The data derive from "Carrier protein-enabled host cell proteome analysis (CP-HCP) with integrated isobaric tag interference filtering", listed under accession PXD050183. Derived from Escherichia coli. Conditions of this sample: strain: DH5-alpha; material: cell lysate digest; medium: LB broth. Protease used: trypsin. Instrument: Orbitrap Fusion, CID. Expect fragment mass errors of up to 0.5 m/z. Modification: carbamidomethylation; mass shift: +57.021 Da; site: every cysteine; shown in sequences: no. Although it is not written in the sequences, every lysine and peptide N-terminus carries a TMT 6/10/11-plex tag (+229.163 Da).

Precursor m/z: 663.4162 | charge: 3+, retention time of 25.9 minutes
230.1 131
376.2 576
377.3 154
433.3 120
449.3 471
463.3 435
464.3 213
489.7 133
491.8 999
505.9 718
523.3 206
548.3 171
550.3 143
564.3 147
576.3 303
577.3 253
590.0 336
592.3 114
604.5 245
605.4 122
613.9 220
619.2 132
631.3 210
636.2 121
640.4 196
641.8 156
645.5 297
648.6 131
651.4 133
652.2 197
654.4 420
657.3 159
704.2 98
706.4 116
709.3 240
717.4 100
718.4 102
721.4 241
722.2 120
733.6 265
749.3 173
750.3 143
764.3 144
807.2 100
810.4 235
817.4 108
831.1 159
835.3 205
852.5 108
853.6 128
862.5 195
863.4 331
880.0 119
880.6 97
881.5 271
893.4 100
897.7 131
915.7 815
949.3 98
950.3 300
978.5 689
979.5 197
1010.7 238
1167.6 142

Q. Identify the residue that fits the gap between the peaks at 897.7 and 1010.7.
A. The gap comes to 113.0. The residue that fits is leucine or isoleucine (L/I), residue mass 113.1.

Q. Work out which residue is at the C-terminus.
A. K (lysine).

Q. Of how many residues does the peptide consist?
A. A total of 12 residues.

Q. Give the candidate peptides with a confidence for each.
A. VKPNIPATGEFK
Confidence: confident, 99%
Runners-up: none

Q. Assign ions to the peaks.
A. 376.2 -> y1, 523.3 -> y2, 709.3 -> y4, 810.4 -> y5, 881.5 -> y6, 978.5 -> y7, 489.7 -> y7^2, 897.7 -> b4, 449.3 -> b4^2, 1010.7 -> b5, 505.9 -> b5^2, 590.0 -> b7^2, 640.4 -> b8^2, 733.6 -> b10^2, 807.2 -> b11^2, 880.6 -> b4-NH3, 652.2 -> y3 or y10^2, 657.3 -> precursor-H2O^3, 377.3 -> y1 isotope, 979.5 -> y7 isotope